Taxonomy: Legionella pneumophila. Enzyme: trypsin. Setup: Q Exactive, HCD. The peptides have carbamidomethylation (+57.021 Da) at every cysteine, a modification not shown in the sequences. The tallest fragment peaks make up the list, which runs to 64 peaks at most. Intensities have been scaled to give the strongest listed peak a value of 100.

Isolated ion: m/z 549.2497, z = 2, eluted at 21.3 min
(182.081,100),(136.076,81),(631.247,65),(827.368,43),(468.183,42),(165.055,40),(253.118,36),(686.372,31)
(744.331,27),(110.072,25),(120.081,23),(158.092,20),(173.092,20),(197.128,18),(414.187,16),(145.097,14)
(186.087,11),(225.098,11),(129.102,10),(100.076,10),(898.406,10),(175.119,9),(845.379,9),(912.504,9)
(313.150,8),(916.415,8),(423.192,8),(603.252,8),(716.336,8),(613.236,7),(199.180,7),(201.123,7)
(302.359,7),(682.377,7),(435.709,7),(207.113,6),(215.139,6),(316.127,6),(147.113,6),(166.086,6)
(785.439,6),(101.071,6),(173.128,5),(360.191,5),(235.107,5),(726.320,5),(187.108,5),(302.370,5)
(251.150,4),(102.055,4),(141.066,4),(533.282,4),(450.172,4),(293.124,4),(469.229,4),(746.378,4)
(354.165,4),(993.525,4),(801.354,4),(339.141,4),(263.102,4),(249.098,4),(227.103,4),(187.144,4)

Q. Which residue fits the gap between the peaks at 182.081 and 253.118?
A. Delta = 71.037; match: alanine (A) (residue mass 71.037).

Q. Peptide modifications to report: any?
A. No, none to report.

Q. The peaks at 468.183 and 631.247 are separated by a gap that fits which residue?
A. The interval measures 163.064 and matches tyrosine (Y), residue mass 163.063.

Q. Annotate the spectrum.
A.
* 182.081 = y1
* 253.118 = y2
* 354.165 = y3
* 225.098 = b2
* 339.141 = b3
* 468.183 = b4
* 631.247 = b5
* 316.127 = b5++
* 744.331 = b6
* 845.379 = b7
* 423.192 = b7++
* 916.415 = b8
* 235.107 = y2-H2O
* 450.172 = b4-H2O
* 613.236 = b5-H2O
* 726.320 = b6-H2O
* 827.368 = b7-H2O
* 414.187 = b7-H2O++
* 898.406 = b8-H2O
* 603.252 = a5
* 716.336 = a6
* 145.097 = internal TA-CO
* 173.092 = internal TA
* 187.144 = internal LT-CO
* 197.128 = internal LT-H2O
* 215.139 = internal LT
* 102.055 = immonium E
* 110.072 = immonium H
* 136.076 = immonium Y

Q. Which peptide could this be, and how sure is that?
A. HSNEYLTAY
Conf.: secure, 99%

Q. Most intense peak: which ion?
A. The m/z 182.081 peak is y1, meaning the last residue (Y), charge 1+.

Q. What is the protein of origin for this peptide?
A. Novel lipoprotein homolog (nlpD, Q9S4T2), residues 186 to 194; number of other genes with the same peptide: 4.

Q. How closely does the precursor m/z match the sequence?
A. Computed m/z 549.2485, giving +2.1 ppm error.